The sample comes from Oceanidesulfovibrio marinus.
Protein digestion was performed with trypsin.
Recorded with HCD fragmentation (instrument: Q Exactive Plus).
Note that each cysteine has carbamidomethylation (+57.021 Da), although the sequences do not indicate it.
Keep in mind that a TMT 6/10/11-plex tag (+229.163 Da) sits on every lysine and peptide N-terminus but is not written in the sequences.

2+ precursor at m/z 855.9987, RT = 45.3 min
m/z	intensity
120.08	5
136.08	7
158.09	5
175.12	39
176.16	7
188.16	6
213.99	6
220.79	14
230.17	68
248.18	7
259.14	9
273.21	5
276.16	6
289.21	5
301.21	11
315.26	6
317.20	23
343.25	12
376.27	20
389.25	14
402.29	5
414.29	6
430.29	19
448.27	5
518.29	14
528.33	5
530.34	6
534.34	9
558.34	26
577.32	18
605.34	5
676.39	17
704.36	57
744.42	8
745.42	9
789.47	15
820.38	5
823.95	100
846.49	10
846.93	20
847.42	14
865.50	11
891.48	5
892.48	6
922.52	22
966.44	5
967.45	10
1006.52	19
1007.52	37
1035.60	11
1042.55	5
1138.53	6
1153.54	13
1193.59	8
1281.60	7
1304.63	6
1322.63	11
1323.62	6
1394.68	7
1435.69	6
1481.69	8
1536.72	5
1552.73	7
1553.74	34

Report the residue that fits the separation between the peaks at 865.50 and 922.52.
Difference 57.02, in line with glycine (G) (residue mass 57.02).

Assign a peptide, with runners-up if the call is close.
AFEVLGPYAGTK
P(correct): 99%

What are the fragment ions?
cleaved tag = 230.17, y7 = 922.52, y1 = 376.27, b3 = 577.32, b4 = 676.39, b5 = 789.47, y8 = 1035.60, b1 = 301.21, y6 = 865.50, b6 = 846.49, y3 = 534.34, immonium Y = 136.08, immonium F = 120.08, a1 = 273.21, b2 = 448.27
Likely co-fragmented peptide: SLQWFDGEELTR, charge 2, m/z 855.44; its peaks: y1 = 175.12, y2 = 276.16, y3 = 389.25, b2 = 430.29, y4 = 518.29, b3 = 558.34, y6 = 704.36, b4 = 744.42, b6 = 1006.52